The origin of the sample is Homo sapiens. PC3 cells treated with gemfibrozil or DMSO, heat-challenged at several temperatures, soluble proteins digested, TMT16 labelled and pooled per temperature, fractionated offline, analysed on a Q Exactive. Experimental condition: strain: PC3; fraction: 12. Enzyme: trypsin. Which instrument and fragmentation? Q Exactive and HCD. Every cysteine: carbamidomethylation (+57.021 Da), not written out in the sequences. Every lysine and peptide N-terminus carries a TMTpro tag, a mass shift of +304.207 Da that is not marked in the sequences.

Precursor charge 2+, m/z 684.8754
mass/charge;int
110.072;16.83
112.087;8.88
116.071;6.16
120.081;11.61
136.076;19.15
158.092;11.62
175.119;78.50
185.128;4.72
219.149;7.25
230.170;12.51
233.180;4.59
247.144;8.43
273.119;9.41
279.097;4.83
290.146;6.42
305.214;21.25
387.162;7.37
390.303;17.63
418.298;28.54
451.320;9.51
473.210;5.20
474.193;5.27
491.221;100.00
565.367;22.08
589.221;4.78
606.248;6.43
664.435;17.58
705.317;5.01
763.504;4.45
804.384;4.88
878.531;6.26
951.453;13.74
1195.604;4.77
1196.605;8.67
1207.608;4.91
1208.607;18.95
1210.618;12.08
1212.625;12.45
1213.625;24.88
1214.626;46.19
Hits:
  IFVVDSNDR (99%)
Modified residues: only the fixed ones
Intensity explained: 66%
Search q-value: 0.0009
Specificity: one end was not made by the enzyme
Fragment assignments:
mz,ion
175.119,y1
290.146,y2
491.221,y4
606.248,y5
705.317,y6
804.384,y7
951.453,y8
418.298,b1
565.367,b2
664.435,b3
763.504,b4
878.531,b5
158.092,y1-NH3
273.119,y2-NH3
387.162,y3-NH3
473.210,y4-H2O
474.193,y4-NH3
589.221,y5-NH3
390.303,a1
219.149,int(FV-CO)
247.144,int(FV)
112.087,R-NH3 immonium
120.081,F immonium
305.214,tag ion